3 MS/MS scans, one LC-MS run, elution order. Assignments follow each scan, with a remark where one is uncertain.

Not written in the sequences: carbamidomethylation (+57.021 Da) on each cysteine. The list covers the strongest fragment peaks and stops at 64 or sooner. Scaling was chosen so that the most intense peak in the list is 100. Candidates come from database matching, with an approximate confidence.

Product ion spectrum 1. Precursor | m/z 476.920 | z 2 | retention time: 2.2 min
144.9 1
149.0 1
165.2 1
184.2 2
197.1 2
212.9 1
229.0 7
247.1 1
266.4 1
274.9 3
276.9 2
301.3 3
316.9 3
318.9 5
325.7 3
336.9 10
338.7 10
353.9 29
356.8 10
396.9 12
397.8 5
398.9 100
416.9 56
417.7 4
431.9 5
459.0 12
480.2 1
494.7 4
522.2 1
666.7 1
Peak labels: -
Putative IDs: no confident match

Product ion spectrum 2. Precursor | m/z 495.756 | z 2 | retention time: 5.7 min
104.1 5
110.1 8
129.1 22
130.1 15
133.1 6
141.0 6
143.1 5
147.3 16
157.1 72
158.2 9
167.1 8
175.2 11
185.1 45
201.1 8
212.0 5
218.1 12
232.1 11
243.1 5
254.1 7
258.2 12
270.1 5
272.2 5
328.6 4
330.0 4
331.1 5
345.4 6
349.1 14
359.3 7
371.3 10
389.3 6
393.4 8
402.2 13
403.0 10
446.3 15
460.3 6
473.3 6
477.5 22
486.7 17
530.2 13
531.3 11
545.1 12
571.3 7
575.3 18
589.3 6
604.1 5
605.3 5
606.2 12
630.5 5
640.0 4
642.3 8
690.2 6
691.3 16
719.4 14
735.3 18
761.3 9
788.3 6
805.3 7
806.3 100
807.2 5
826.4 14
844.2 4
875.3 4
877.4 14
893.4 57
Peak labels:
175.2	y1
446.3	y4
575.3	y5
735.3	y6
806.3	y7
877.4	y8
185.1	b2
545.1	b5
167.1	b2-H2O
157.1	a2
486.7	parent-H2O++
807.2	y7 iso1
Putative IDs:
  LAACESLAR (0.98)
Modified residues: only the fixed ones
Theoretical neutral mass: 989.4964 Da
Explained intensity: 40%

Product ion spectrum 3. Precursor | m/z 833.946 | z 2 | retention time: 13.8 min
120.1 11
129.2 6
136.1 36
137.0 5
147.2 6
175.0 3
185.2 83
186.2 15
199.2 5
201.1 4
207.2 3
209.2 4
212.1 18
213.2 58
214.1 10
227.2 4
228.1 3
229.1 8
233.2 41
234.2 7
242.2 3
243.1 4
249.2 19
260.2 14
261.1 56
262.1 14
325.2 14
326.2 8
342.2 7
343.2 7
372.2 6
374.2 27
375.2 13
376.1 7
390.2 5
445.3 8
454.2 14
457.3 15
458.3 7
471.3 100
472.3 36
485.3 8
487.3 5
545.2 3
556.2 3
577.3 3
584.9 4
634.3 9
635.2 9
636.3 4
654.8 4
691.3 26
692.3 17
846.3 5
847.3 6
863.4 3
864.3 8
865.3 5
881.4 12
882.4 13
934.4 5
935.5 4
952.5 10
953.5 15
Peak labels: -
Putative IDs: no confident match

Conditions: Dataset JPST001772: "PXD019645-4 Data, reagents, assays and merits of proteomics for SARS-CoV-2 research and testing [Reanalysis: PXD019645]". Cell lysates digested, fractionated, analysed by LC-MS/MS on an Orbitrap Fusion Lumos. The digesting enzyme was trypsin. Spectra from Orbitrap Fusion Lumos. Expect fragment mass errors of up to 0.5 m/z.